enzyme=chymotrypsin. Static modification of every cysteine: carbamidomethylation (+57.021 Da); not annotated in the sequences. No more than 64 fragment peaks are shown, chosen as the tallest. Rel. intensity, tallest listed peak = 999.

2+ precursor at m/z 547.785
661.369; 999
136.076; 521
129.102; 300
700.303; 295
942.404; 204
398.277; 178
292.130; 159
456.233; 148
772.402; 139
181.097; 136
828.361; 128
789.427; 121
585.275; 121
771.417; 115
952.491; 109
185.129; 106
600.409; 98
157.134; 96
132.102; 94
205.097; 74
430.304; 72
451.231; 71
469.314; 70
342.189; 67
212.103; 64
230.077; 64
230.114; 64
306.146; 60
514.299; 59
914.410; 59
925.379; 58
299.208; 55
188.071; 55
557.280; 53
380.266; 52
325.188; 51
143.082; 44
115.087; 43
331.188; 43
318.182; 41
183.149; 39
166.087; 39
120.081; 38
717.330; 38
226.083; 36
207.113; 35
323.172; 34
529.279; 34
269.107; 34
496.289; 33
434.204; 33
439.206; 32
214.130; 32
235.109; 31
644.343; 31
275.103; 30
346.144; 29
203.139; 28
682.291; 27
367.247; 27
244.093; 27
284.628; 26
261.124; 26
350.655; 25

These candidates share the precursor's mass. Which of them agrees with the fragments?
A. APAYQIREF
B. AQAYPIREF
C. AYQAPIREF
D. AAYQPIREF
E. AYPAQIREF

Answer D: AAYQPIREF. The number of matched b and y ions is 3 for A, 6 for B, 7 for C, 10 for D and 4 for E.

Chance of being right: 0.99
What each peak is: 115.087 (a2+) | 120.081 (imm. F) | 136.076 (imm. Y) | 143.082 (b2+) | 166.087 (y1+) | 207.113 (internal-AY-CO) | 235.109 (internal-AY) | 292.130 (internal-YQ) | 306.146 (b3+) | 331.188 (y5++) | 367.247 (internal-PIR) | 434.204 (b4+) | 451.231 (y3+) | 496.289 (internal-PIRE) | 644.343 (b6+) | 661.369 (y5+) | 771.417 (y6-H2O+) | 772.402 (y6-NH3+) | 789.427 (y6+) | 952.491 (y7+)